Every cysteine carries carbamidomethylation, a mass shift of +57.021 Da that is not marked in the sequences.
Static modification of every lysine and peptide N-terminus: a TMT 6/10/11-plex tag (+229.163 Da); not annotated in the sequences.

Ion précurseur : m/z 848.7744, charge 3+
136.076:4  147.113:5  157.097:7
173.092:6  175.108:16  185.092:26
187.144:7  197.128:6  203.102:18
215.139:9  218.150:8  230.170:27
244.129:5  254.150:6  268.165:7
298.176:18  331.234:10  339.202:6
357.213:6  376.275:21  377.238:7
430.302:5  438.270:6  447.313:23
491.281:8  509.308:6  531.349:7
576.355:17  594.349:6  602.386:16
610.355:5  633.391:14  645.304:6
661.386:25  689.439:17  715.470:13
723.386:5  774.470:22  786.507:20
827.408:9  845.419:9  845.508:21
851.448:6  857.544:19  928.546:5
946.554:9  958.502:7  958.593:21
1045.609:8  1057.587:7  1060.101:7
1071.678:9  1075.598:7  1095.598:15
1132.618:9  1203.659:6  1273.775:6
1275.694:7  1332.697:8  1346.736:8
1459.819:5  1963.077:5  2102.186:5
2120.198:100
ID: EGNDISIITYGAMVQESMK
Posterior probability: 90%
Next best: -
Modifications: only the fixed ones; Monoisotopic mass: 2543.3017 Da; Precursor error: -0.1 ppm; Intensity explained: 13%; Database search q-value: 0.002; Neutral mass: 2543.301 Da; Order taken from the database: E1-D4, I5-S6, I8-V14, S17-M18
Fragment ions:
imm(Y) 136.076
tag ion 230.170
y1 376.275
y3 594.349
b4 645.304
y4 723.386
b6-H2O 827.408
b6 845.419
y5 851.448
b7 958.502

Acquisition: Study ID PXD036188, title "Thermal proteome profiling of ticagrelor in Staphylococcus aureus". Sample source (organism): Staphylococcus aureus. Two-dimensional thermal proteome profiling (temperature and ticagrelor concentration) was used to find proteins whose stability or abundance changes when Staphylococcus aureus lysate or live cells are exposed to the antiplatelet drug ticagrelor. This was part of a study of drug combinations in Gram-positive bacteria, where ticagrelor synergised with cationic antibiotics. The sample: tmt mix: ticagrelor doses and temperatures (2D thermal proteome profiling). Proteolysis: trypsin. The spectra were recorded on Q Exactive.